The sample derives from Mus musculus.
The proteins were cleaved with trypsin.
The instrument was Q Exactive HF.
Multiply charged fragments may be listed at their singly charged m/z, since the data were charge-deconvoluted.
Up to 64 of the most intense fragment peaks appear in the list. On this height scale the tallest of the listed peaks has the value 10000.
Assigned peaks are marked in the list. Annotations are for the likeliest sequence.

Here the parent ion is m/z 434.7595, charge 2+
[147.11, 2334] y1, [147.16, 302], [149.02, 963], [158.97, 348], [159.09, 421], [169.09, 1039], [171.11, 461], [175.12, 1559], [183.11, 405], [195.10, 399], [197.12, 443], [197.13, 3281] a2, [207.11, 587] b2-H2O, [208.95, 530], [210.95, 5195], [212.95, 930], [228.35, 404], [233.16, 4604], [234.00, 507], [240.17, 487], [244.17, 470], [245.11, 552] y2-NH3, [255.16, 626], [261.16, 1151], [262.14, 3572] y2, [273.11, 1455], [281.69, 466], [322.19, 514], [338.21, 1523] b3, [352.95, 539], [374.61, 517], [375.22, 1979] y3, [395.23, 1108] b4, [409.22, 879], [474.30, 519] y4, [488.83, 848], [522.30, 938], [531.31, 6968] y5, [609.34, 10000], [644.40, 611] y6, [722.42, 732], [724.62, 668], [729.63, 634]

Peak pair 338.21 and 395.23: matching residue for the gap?
The residue mass of glycine (G) is 57.02, which matches the gap of 57.02.

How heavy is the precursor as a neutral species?
The m/z less the proton mass (1.00728), all multiplied by 2, is 867.504 Da.

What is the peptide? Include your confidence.
[-17.0265]-QILGVIDK
Chance of being right: 0.99
Other candidates: none